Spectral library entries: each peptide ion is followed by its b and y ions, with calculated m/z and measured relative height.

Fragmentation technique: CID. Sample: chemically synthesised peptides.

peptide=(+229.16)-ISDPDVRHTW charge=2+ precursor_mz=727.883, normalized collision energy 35
1112.512/4 [y9] 1012.562/3 [b7] 910.453/56 [y7] 856.461/1 [b6] 757.393/70 [b5]
698.373/100 [y5] 625.838/3 [b9^2] 599.305/2 [y4] 575.314/2 [b8^2] 545.313/89 [b3]
506.785/2 [b7^2] 443.204/2 [y3] 430.286/3 [b2] 343.254/5 [b1]

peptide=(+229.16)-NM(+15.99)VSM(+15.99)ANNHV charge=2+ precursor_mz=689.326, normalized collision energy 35
1123.507/23 [b8] 1034.439/1 [y9] 1009.464/9 [b7] 895.422/6 [b6] 887.404/1 [y8]
824.384/6 [b5] 788.336/6 [y7] 701.304/1 [y6] 677.349/2 [b4] 630.787/100 [b9^2]
590.317/20 [b3] 554.268/7 [y5] 491.249/4 [b2] 483.231/4 [y4] 369.188/4 [y3]
344.213/2 [b1] 255.145/9 [y2]

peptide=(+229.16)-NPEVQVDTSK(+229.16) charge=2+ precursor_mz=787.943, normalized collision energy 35
1231.673/92 [y9] 1199.611/2 [b9] 1134.620/4 [y8] 1112.578/5 [b8] 1011.531/82 [b7]
1005.578/23 [y7] 906.509/27 [y6] 896.504/18 [b6] 797.435/20 [b5] 778.451/45 [y5]
679.382/42 [y4] 669.377/27 [b4] 616.340/10 [y9^2] 570.308/40 [b3] 567.814/2 [y8^2]
564.355/100 [y3] 463.308/8 [y2] 453.758/5 [y6^2] 441.266/4 [b2] 376.276/16 [y1]
344.213/52 [b1]

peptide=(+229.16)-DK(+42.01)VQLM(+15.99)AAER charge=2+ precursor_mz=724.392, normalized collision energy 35
1273.666/66 [b9] 1144.623/25 [b8] 1103.588/63 [y9] 1073.586/24 [b7] 1002.549/36 [b6]
933.482/36 [y8] 855.514/95 [b5] 834.414/41 [y7] 742.430/95 [b4] 706.355/26 [y6]
637.337/2 [b9^2] 614.371/100 [b3] 593.271/14 [y5] 572.815/4 [b8^2] 537.297/10 [b7^2]
515.303/73 [b2] 501.778/28 [b6^2] 446.236/28 [y4] 428.260/28 [b5^2] 375.199/9 [y3]
345.197/74 [b1] 304.162/6 [y2]